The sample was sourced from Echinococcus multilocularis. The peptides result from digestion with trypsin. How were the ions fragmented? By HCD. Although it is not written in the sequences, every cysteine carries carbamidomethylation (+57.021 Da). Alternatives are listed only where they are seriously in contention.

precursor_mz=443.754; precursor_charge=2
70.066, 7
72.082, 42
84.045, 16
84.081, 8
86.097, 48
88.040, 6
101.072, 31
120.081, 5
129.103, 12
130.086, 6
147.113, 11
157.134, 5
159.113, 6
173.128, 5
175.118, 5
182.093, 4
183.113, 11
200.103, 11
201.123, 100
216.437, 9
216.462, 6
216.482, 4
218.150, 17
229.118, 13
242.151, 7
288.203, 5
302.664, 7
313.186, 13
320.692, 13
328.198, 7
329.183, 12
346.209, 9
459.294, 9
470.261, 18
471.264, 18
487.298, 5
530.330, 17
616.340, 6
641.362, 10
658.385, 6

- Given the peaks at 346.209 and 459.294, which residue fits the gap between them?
  The spacing of 113.085 matches leucine or isoleucine (L/I), whose residue mass is 113.084.

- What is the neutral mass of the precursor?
  885.493 Da, which is the difference m/z − 1.00728 multiplied by 2.

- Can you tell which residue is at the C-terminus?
  Lysine, written K.

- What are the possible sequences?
  DLQAIQAK [99%]

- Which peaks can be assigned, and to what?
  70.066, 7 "?"
72.082, 42 "?"
84.045, 16 "Q-NH3 immonium"
84.081, 8 "K-NH3 immonium"
86.097, 48 "L/I immonium"
88.040, 6 "a1"
101.072, 31 "Q immonium"
120.081, 5 "?"
129.103, 12 "y1-H2O"
130.086, 6 "y1-NH3"
147.113, 11 "y1"
157.134, 5 "?"
159.113, 6 "?"
173.128, 5 "?"
175.118, 5 "?"
182.093, 4 "?"
183.113, 11 "?"
200.103, 11 "internal QA"
201.123, 100 "a2"
216.437, 9 "?"
216.462, 6 "?"
216.482, 4 "?"
218.150, 17 "y2"
229.118, 13 "b2"
242.151, 7 "internal LQ"
288.203, 5 "?"
302.664, 7 "?"
313.186, 13 "internal LQA"
320.692, 13 "?"
328.198, 7 "y3-H2O"
329.183, 12 "a3"
346.209, 9 "y3"
459.294, 9 "y4"
470.261, 18 "?"
471.264, 18 "?"
487.298, 5 "?"
530.330, 17 "y5"
616.340, 6 "?"
641.362, 10 "y6-NH3"
658.385, 6 "y6"

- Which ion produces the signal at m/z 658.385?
  m/z 658.385 represents y6, namely the last 6 residues (QAIQAK), charge 1+.

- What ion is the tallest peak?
  The ion observed at m/z 201.123 is a2. It represents the first 2 residues (DL), charge 1+, minus CO.

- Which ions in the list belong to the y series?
  y1, y2, y3, y4, y5 and y6.